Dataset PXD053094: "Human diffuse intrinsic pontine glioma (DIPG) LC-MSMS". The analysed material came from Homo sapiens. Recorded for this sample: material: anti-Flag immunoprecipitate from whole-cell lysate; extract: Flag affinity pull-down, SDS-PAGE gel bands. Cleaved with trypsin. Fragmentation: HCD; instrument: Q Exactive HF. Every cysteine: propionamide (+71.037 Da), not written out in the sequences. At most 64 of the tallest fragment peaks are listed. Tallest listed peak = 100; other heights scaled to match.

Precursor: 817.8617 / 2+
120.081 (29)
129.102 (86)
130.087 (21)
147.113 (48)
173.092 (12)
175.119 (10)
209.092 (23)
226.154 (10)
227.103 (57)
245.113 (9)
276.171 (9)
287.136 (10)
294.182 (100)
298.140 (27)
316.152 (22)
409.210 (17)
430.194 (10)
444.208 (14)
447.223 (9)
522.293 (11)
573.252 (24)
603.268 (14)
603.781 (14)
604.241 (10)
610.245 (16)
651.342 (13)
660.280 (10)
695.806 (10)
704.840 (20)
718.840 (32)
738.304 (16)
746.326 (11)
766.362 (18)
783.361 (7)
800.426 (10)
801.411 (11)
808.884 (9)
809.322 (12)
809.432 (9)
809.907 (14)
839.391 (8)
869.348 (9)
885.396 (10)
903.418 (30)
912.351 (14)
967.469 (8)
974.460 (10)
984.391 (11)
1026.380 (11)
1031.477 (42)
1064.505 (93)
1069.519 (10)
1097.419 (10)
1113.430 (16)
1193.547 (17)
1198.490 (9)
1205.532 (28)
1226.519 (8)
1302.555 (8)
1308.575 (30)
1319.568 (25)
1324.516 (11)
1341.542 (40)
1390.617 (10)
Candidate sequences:
* (ac)-TTANCGAHDELDFK: very high
Formula: C68H103N19O26S | Calculated mass: 1633.7042 Da | Bonds covered: 13 of 13 | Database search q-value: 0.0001 | Species: Homo sapiens | Measured neutral mass: 1633.709 Da | Order not fixed by the main ion series: none
Fragment matches:
120.081 → imm(F)
129.102 → y1-H2O
130.087 → y1-NH3
147.113 → y1
173.092 → int TA
227.103 → b2-H2O
245.113 → b2
276.171 → y2-H2O
287.136 → int TAN
294.182 → y2
298.140 → b3-H2O
316.152 → b3
409.210 → y3
430.194 → b4
522.293 → y4
603.268 → y10++
604.241 → b5
651.342 → y5
660.280 → y11++
695.806 → y12++
746.326 → y13++
766.362 → y6
869.348 → b8
903.418 → y7
974.460 → y8
984.391 → b9
1031.477 → y9
1113.430 → b10
1205.532 → y10
1226.519 → b11
1302.555 → y11-NH3
1319.568 → y11
1324.516 → b12-NH3
1341.542 → b12
1390.617 → y12